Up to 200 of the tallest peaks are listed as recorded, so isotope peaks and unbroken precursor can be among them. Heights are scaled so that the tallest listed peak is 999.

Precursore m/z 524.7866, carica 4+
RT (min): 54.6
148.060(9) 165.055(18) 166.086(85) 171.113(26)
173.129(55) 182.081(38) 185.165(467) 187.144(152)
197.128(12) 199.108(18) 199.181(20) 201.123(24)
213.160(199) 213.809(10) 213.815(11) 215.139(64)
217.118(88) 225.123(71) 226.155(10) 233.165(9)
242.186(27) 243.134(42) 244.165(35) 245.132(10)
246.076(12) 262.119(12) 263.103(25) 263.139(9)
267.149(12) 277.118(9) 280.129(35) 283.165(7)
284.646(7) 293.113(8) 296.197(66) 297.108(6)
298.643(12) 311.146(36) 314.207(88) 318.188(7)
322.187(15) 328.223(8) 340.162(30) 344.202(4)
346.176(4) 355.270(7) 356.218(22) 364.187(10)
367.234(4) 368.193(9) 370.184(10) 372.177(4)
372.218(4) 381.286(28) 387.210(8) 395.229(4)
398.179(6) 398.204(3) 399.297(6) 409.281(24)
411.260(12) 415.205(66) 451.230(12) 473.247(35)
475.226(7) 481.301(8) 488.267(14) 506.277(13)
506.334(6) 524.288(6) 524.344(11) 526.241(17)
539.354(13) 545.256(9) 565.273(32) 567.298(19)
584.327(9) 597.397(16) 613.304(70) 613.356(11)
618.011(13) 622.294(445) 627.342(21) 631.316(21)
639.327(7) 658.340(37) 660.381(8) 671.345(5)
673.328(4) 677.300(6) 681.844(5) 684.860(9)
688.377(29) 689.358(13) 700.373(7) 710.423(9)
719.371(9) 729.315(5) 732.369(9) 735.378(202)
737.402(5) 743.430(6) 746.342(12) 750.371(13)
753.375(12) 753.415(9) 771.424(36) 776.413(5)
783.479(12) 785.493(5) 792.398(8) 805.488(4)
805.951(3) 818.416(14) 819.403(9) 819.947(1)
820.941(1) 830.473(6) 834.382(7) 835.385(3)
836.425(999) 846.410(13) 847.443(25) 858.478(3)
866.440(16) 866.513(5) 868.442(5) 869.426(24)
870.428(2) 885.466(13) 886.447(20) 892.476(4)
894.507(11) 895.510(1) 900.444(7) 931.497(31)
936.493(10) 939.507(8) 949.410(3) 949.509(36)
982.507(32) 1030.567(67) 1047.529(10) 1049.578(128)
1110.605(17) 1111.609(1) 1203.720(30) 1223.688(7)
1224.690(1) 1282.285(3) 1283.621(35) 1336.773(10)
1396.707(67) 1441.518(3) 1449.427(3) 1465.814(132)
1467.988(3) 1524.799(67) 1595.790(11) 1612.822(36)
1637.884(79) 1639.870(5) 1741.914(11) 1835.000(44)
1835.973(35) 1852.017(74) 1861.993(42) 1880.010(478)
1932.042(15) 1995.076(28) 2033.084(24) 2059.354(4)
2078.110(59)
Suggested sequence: [+42.0106]-SILKIHAREIFDSRGNPT
Probability correct: 90%
PTMs: acetylation on the N-terminus
Elemental formula: C92H150N28O28
Monoisotopic mass: 2095.1174 Da
Precursor error: -0.1 ppm
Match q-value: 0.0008
Species: Homo sapiens
Observed mass: 2095.117 Da
Stretches of unproven order: S1-I2, E9-I10, S13-N16, P17-T18
Peak labels:
| m/z | ion |
|---|---|
| 1880.010 | b16 |
| 1465.814 | b12 |
| 217.118 | y2 |
| 1852.017 | a16 |
| 225.123 | b2-18 |
| 613.304 | y6-18 |
| 415.205 | internal SRGN |
| 215.139 | a2 |
| 243.134 | b2 |
| 1861.993 | b16-18 |
| 1612.822 | y14 |
| 1835.973 | y16-18 |
| 931.497 | b16-18^2 |
| 1203.720 | b10 |
| 356.218 | b3 |
| 631.316 | y6 |
| 627.342 | b16^3 |
| 199.108 | y2-18 |
| 597.397 | b5 |
| 322.187 | internal IHA |
| 750.371 | y13^2 |
| 746.342 | y7 |
| 1595.790 | y14-17 |
| 328.223 | a3 |
| 481.301 | b8^2 |
| 355.270 | internal ILK |
| 729.315 | y7-17 |
| 681.844 | y12^2 |
| 673.328 | y12-17^2 |
| 805.488 | b7 |

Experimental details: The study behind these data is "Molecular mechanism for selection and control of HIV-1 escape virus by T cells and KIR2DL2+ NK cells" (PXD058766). The study covers Homo sapiens and Human immunodeficiency virus 1. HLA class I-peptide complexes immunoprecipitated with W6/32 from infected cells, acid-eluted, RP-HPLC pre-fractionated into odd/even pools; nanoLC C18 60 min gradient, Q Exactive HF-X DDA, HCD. Recorded for this sample: strain: CD4.221-C*12:02; material: B lymphoblastoid cells; treatment: HIV-1 NL4-3 PolV472A infection; genotype: virus Pol V472A mutant; time: 3 days post infection; extract: HLA class I peptides (W6/32 immunoprecipitation); fraction: odd fraction pool. Enzyme field: none; sample not digested.